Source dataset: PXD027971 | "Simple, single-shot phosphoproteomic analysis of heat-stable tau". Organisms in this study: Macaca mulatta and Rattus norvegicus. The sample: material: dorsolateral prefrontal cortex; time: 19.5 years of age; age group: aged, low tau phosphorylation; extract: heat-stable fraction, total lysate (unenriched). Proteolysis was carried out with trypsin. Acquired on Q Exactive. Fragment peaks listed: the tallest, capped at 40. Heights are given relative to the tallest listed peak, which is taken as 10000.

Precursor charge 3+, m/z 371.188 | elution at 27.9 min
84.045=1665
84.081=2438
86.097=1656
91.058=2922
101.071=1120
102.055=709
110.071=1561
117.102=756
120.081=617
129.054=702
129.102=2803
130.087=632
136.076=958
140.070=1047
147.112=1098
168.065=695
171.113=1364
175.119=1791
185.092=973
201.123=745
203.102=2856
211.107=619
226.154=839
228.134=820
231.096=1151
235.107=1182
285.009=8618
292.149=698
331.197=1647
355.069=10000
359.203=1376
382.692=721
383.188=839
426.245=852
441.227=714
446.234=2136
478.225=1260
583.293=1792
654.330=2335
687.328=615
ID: TEVQAHSPSR
Match confidence: firm, 99%
Formula: C45H74N16O17
Monoisotopic mass: 1110.5418 Da
Cleavages seen: 6 of 9
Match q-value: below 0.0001
Observed mass: 1110.542 Da
Peak assignments: 175.12 (y1) | 359.20 (y3) | 446.23 (y4) | 583.29 (y5) | 292.15 (y5++) | 654.33 (y6) | 441.23 (y8++) | 231.10 (b2) | 382.69 (y7-H2O++) | 383.19 (y7-NH3++) | 203.10 (a2) | 84.05 (immonium E-H2O) | 101.07 (immonium Q) | 102.06 (immonium E) | 110.07 (immonium H)